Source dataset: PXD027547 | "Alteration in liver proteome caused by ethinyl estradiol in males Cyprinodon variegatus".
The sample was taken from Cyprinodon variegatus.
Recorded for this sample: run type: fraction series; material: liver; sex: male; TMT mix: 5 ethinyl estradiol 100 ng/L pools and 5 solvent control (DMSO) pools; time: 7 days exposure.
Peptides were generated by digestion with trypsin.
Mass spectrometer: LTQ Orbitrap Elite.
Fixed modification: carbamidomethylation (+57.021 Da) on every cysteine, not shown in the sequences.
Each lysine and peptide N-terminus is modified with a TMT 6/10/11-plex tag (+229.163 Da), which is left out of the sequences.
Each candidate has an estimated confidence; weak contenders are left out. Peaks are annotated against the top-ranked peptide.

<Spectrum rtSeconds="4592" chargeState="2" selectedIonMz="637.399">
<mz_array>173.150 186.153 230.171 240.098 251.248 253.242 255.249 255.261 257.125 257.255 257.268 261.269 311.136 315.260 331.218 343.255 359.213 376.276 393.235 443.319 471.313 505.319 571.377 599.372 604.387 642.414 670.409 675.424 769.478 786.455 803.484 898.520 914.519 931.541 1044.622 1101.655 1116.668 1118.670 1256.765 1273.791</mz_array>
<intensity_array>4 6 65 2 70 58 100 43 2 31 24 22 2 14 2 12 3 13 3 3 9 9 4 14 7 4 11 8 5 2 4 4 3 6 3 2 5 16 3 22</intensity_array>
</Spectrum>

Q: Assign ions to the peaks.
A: y1 = 376.276, y2 = 505.319, y3 = 604.387, y4 = 675.424, y5 = 803.484, y6 = 931.541, b1 = 343.255, b2 = 471.313, b3 = 599.372, b4 = 670.409, b5 = 769.478, b6 = 898.520, y5-NH3 = 786.455, y6-NH3 = 914.519, a1 = 315.260, a2 = 443.319, a3 = 571.377, a4 = 642.414, prec = 1273.791, tag ion = 230.171

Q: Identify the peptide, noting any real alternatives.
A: IQQAVEK
Reliability: 0.99
Alternative assignments: nothing close